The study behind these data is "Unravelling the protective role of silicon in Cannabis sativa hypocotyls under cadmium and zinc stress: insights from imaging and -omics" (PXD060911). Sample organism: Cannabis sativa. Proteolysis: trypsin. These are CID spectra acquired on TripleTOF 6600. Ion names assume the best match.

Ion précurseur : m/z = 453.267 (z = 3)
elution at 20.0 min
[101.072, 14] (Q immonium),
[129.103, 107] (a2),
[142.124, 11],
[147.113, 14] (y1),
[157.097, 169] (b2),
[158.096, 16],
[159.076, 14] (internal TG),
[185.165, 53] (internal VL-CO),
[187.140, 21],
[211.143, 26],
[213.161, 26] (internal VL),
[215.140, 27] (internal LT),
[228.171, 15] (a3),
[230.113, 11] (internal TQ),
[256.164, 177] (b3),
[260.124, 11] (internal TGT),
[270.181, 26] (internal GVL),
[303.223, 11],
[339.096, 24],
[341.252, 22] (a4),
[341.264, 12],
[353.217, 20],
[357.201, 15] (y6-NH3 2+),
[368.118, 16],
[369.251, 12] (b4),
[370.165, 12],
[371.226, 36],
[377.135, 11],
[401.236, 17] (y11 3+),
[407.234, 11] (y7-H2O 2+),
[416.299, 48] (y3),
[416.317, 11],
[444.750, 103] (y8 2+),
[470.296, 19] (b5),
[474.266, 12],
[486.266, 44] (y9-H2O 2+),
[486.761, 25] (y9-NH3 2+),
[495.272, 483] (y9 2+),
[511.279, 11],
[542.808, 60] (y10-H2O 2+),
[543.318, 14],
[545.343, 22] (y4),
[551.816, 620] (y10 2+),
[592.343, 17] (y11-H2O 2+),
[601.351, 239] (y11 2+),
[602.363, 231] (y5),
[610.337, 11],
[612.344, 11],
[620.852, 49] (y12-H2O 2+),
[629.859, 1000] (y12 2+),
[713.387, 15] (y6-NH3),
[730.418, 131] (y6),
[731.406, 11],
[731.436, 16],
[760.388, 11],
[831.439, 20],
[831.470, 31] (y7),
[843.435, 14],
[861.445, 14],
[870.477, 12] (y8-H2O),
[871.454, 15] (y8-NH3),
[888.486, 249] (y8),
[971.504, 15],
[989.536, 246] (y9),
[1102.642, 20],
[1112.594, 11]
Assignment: VGVLTGTQGEIRK (confidence 0.99)
Calculated mass: 1356.7725 Da
Matched intensity: 91%
Bonds covered: 11 of 12
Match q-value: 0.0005
Precursor neutral mass: 1356.779 Da
Order not shown by the fragments: I11-R12